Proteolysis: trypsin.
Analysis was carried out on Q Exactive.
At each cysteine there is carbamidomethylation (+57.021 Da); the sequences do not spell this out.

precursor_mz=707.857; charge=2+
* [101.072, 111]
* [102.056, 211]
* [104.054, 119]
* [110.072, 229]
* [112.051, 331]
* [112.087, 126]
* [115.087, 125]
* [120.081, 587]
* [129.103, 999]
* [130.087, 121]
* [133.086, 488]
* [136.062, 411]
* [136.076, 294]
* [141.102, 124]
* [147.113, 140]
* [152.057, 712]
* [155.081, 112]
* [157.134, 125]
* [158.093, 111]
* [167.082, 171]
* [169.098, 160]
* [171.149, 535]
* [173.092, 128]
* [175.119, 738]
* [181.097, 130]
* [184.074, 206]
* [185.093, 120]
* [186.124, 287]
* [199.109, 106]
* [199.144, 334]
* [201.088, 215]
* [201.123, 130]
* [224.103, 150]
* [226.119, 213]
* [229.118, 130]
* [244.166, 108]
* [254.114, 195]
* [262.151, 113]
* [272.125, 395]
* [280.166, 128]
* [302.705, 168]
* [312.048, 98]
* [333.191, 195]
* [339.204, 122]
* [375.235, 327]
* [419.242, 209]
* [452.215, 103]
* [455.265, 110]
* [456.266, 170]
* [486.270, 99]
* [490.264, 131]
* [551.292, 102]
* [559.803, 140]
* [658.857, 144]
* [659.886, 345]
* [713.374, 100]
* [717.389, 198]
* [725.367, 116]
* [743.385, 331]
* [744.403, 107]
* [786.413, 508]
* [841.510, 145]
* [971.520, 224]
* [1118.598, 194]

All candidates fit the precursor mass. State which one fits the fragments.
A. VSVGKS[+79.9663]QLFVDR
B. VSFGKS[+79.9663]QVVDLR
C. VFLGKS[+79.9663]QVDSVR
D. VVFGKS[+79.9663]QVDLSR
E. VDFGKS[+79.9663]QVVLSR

The answer is D, VVFGKS[+79.9663]QVDLSR. Match counts for b and y ions: 1 for A, 1 for B, 1 for C, 6 for D and 3 for E.

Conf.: 0.99
Peak assignments: 175.12 = y1+, 262.15 = y2+, 375.24 = y3+, 490.26 = y4+, 717.39 = y6+, 199.14 = b2+, 158.09 = y1-NH3+, 786.41 = y7-H3PO4+, 971.52 = y9-H3PO4+, 486.27 = y9-H3PO4++, 1118.60 = y10-H3PO4+, 559.80 = y10-H3PO4++, 171.15 = a2+, 333.19 = internal FGK, 101.07 = immonium Q, 112.09 = immonium R-NH3, 120.08 = immonium F